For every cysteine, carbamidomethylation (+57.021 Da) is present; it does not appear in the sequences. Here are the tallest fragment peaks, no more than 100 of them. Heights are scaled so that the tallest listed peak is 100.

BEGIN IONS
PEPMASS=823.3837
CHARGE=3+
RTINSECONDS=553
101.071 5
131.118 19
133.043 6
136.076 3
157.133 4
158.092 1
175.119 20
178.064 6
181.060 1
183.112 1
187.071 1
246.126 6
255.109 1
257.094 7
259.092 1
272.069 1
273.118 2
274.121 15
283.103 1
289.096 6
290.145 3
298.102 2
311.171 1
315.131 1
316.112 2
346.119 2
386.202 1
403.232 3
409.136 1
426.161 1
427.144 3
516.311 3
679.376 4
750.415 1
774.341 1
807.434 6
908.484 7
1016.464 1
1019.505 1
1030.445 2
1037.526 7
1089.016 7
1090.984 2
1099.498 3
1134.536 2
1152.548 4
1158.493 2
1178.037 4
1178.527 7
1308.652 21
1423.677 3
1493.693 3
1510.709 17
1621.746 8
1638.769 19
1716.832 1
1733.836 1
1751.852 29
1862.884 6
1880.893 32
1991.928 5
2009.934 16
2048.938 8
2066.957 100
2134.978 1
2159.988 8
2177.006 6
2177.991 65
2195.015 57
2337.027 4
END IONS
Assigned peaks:
175.119	y1
290.145	y2
403.232	y3
516.311	y4
679.376	y5
750.415	y6
807.434	y7
908.484	y8
1037.526	y9
1152.548	y10
1308.652	y11
1423.677	y12
1510.709	y13
1638.769	y14
1751.852	y15
1880.893	y16
2009.934	y17
2066.957	y18
2195.015	y19
1178.037	y20++
274.121	b2
158.092	y1-NH3
273.118	y2-NH3
386.202	y3-NH3
1019.505	y9-H2O
1134.536	y10-H2O
1493.693	y13-NH3
1621.746	y14-NH3
1733.836	y15-H2O
1862.884	y16-H2O
1991.928	y17-H2O
2048.938	y18-H2O
2177.006	y19-H2O
2177.991	y19-NH3
1089.016	y19-H2O++
2337.027	y20-H2O
246.126	a2
187.071	internal-GE
259.092	internal-EE
289.096	internal-CQ
298.102	internal-GEE-H2O
315.131	internal-QGE
316.112	internal-GEE
346.119	internal-CQG
101.071	imm(Q)
133.043	imm(C(cam))
136.076	imm(Y)
Best match: LCQGEELQSDRDETGAYLIDR
Confidence in the match: 99%
Calculated mass: 2467.1285 Da; Mass error: +0.3 ppm; Precursor neutral mass: 2467.129 Da; Order not fixed by the main ion series: none

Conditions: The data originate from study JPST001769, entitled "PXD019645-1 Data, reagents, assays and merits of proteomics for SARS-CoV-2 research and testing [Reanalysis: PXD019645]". Cleaved with trypsin. The instrument was Orbitrap Fusion Lumos.